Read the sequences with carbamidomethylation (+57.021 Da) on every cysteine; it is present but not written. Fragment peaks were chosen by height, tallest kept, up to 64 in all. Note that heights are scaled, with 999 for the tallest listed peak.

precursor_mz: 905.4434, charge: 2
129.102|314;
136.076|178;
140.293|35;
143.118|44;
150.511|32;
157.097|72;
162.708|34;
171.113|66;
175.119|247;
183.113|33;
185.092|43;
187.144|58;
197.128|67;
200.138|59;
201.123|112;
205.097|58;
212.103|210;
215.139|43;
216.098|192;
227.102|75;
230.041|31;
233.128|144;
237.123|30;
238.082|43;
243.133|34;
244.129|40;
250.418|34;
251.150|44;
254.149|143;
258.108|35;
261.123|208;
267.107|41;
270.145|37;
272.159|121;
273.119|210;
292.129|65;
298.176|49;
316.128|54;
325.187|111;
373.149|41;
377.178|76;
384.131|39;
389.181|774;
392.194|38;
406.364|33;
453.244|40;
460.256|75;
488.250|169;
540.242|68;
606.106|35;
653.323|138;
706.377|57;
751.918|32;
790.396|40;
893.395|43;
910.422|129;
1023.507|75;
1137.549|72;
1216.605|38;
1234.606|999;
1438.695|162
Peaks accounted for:
y1 +R 175.119
y3 +SD 377.178
y4 +Y 540.242
y5 +I 653.323
y7 +QE 910.422
y8 +I 1023.507
y9 +N 1137.549
y10 +P 1234.606
y12 +GF 1438.695
b2 +GV 157.097
b3 +S 244.129
y2-NH3 273.119
y7-NH3 893.395
y10-H2O 1216.605
a2 129.102
int(GF) 205.097
int(PN) 212.103
int(EI-CO) 215.139
int(SQ) 216.098
int(EI) 243.133
int(QE) 258.108
int(PNI) 325.187
int(PNIQ) 453.244
Imm-Y 136.076
Call: GVSQGFPNIQEIYSDR (confident)
Modified residues: none | Mass error: +1.6 ppm | Share of listed intensity explained: 54% | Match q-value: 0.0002 | Species: Saccharomyces cerevisiae | Precursor neutral mass: 1808.872 Da | Cleavage: one end was not made by the enzyme | Order not shown by the fragments: G1-V2, G5-F6, Q10-E11, S14-D15

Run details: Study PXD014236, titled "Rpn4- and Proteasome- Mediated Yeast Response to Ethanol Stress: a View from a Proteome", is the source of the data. Material from Saccharomyces cerevisiae was analysed. Baker's yeast strains (wild type, RPN4 deletion, and reduced-proteasome PRE1 promoter mutant) were exposed briefly to ethanol. The proteomes were compared to see how the ubiquitin-proteasome system and Rpn4 shape the ethanol stress response. The sample: medium: YPD. The protease here was trypsin. Acquisition instrument: Q Exactive HF.